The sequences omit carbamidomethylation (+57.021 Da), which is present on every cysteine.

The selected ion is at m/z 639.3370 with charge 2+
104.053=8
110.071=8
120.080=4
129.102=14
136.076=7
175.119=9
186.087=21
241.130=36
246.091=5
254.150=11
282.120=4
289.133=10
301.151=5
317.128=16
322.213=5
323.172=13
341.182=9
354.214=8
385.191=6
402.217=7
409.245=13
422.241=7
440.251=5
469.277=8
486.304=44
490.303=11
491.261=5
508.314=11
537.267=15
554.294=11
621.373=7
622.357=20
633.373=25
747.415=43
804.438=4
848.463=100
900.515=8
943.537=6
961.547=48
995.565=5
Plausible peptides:
1. AGGMLTNFPTIR, probability 99%
Molecular formula: C56H92N16O16S; Theoretical neutral mass: 1276.6598 Da; Share of listed intensity explained: 58%; Source protein: Small ribosomal subunit protein uS2 (rpsB, A0A2G9IGJ8); Species: Prevotella intermedia; Neutral mass: 1276.659 Da; Order not shown by the fragments: A1-G3, P9-I11
Fragment ions:
104.053=8 [M immonium]
110.071=8 [unassigned]
120.080=4 [F immonium]
129.102=14 [unassigned]
136.076=7 [unassigned]
175.119=9 [y1]
186.087=21 [b3]
241.130=36 [unassigned]
246.091=5 [int GGM]
254.150=11 [unassigned]
282.120=4 [unassigned]
289.133=10 [a4]
301.151=5 [unassigned]
317.128=16 [b4]
322.213=5 [unassigned]
323.172=13 [unassigned]
341.182=9 [unassigned]
354.214=8 [unassigned]
385.191=6 [unassigned]
402.217=7 [unassigned]
409.245=13 [unassigned]
422.241=7 [unassigned]
440.251=5 [unassigned]
469.277=8 [y4-NH3]
486.304=44 [y4]
490.303=11 [unassigned]
491.261=5 [unassigned]
508.314=11 [unassigned]
537.267=15 [unassigned]
554.294=11 [unassigned]
621.373=7 [unassigned]
622.357=20 [unassigned]
633.373=25 [y5]
747.415=43 [y6]
804.438=4 [unassigned]
848.463=100 [y7]
900.515=8 [unassigned]
943.537=6 [y8-H2O]
961.547=48 [y8]
995.565=5 [unassigned]

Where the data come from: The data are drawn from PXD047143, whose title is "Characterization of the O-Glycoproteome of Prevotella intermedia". This one is from Prevotella intermedia ATCC 25611 = DSM 20706. Proteins were cut into peptides with trypsin. Instrument: Orbitrap Fusion Lumos.